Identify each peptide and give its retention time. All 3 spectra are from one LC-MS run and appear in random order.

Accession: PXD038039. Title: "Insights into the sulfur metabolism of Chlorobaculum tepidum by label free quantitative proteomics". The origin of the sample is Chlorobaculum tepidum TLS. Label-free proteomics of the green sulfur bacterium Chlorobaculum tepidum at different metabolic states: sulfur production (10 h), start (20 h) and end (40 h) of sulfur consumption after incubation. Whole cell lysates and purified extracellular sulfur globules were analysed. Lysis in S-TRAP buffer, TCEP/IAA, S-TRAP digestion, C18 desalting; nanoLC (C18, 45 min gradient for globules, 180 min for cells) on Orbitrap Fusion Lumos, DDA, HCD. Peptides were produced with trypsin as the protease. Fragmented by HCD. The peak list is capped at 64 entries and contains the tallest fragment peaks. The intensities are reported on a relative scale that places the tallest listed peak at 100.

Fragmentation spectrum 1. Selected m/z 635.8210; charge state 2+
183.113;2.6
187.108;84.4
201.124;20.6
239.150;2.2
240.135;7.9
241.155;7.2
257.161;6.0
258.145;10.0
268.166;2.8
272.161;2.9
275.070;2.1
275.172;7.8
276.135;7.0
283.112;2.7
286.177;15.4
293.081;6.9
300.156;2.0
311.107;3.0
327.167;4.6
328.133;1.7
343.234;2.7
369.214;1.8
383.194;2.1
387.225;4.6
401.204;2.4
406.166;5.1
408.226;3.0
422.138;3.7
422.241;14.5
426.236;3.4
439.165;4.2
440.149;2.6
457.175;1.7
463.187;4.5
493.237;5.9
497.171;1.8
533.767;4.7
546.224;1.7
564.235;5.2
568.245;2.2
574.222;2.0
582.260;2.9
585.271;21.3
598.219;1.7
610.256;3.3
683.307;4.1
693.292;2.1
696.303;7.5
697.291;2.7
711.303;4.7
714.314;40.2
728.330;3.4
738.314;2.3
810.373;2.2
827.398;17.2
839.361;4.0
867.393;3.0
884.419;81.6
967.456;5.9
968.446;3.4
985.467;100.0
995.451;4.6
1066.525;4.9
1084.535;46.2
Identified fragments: 275.172 [y2+ +QK]; 422.241 [y3+ +F]; 585.271 [y4+ +M(+31.99)]; 714.314 [y5+ +E]; 827.398 [y6+ +I]; 884.419 [y7+ +G]; 985.467 [y8+ +T]; 493.237 [y8++]; 1084.535 [y9+ +V]; 187.108 [b2+ +SV]; 286.177 [b3+ +V]; 387.225 [b4+ +T]; 257.161 [y2-H2O+]; 258.145 [y2-NH3+]; 568.245 [y4-NH3+]; 696.303 [y5-H2O+]; 697.291 [y5-NH3+]; 810.373 [y6-NH3+]; 867.393 [y7-NH3+]; 967.456 [y8-H2O+]; 968.446 [y8-NH3+]; 1066.525 [y9-H2O+]; 533.767 [y9-H2O++]; 268.166 [b3-H2O+]; 369.214 [b4-H2O+]; 426.236 [b5-H2O+]; 183.113 [VT-H2O internal]; 201.124 [VT internal]; 272.161 [TGI internal]; 275.070 [EM(+31.99)-H2O internal]; 276.135 [FQ internal]; 283.112 [M(+31.99)F-CO internal]; 293.081 [EM(+31.99) internal]; 300.156 [GIE internal]; 311.107 [M(+31.99)F internal]; 401.204 [TGIE internal]; 406.166 [IEM(+31.99) internal]; 422.138 [EM(+31.99)F-H2O internal]; 439.165 [M(+31.99)FQ internal]; 440.149 [EM(+31.99)F internal]; 463.187 [GIEM(+31.99) internal]
Top candidate: SVVTGIEM(+31.99)FQK (0.90)
Retention time: 38.0 min

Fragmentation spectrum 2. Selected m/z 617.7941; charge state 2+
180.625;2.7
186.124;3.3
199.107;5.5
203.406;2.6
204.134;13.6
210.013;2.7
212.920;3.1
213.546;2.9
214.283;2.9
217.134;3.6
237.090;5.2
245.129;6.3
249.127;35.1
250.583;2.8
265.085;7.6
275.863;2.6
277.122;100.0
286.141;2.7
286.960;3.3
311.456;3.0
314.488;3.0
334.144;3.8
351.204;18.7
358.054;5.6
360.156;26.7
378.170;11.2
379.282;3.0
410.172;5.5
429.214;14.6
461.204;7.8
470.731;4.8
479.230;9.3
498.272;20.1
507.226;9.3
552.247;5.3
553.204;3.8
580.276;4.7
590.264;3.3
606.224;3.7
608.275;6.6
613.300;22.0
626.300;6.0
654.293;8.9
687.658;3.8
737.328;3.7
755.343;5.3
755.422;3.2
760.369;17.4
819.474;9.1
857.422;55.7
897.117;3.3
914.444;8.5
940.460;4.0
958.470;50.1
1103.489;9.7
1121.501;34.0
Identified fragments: 204.134 [y2+ +GK]; 351.204 [y3+ +F]; 498.272 [y4+ +F]; 613.300 [y5+ +D]; 760.369 [y6+ +F]; 857.422 [y7+ +P]; 429.214 [y7++]; 958.470 [y8+ +T]; 1121.501 [y9+ +M(+31.99)]; 277.122 [b2+ +IM(+31.99)]; 378.170 [b3+ +T]; 186.124 [y2-H2O+]; 940.460 [y8-H2O+]; 470.731 [y8-H2O++]; 1103.489 [y9-H2O+]; 552.247 [y9-H2O++]; 360.156 [b3-H2O+]; 249.127 [a2+]; 199.107 [TP internal]; 217.134 [PF-CO internal]; 237.090 [M(+31.99)T-CO internal]; 245.129 [PF internal]; 265.085 [M(+31.99)T internal]; 410.172 [FDF internal]; 461.204 [TPFD internal]; 507.226 [PFDF internal]; 654.293 [PFDFF internal]
Top candidate: IM(+31.99)TPFDFFGK (0.90)
Retention time: 50.3 min

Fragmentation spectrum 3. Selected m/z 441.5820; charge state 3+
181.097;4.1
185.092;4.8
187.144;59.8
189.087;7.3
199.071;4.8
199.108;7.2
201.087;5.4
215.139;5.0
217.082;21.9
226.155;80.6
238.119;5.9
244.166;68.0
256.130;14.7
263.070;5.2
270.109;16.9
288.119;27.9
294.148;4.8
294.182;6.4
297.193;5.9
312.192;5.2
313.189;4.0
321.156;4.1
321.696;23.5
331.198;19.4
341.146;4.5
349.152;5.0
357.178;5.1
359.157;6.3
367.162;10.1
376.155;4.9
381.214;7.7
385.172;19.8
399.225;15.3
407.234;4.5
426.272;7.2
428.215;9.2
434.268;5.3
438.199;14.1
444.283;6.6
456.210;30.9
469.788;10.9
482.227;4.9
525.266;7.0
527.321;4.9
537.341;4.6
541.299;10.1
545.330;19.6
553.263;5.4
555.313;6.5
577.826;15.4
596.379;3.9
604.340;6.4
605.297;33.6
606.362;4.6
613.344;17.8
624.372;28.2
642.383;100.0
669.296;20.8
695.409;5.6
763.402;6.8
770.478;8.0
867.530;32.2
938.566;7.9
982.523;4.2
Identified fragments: 244.166 [y2+ +PK]; 331.198 [y3+ +S]; 444.283 [y4+ +L]; 545.330 [y5+ +T]; 642.383 [y6+ +P]; 321.696 [y6++]; 770.478 [y7+ +K]; 867.530 [y8+ +P]; 434.268 [y8++]; 938.566 [y9+ +A]; 469.788 [y9++]; 577.826 [y11++ +SE]; 613.344 [y12++ +A]; 256.130 [b3+ +PAS]; 385.172 [b4+ +E]; 456.210 [b5+ +A]; 553.263 [b6+ +P]; 226.155 [y2-H2O+]; 313.189 [y3-H2O+]; 426.272 [y4-H2O+]; 527.321 [y5-H2O+]; 624.372 [y6-H2O+]; 604.340 [y12-H2O++]; 238.119 [b3-H2O+]; 367.162 [b4-H2O+]; 438.199 [b5-H2O+]; 357.178 [a4+]; 428.215 [a5+]; 525.266 [a6+]; 181.097 [PT-H2O internal]; 185.092 [SP internal]; 187.144 [TL-CO internal]; 189.087 [SE-CO internal]; 199.071 [SE-H2O internal]; 199.108 [PT internal]; 201.087 [EA internal]; 215.139 [TL internal]; 217.082 [SE internal]; 270.109 [ASE-H2O internal]; 288.119 [ASE internal]; 294.182 [PTL-H2O internal]; 297.193 [APK internal]; 312.192 [PTL internal]; 359.157 [ASEA internal]; 399.225 [PTLS internal]; 537.341 [PKPTL internal]
Top candidate: PASEAPKPTLSPK (0.99)
Retention time: 27.1 min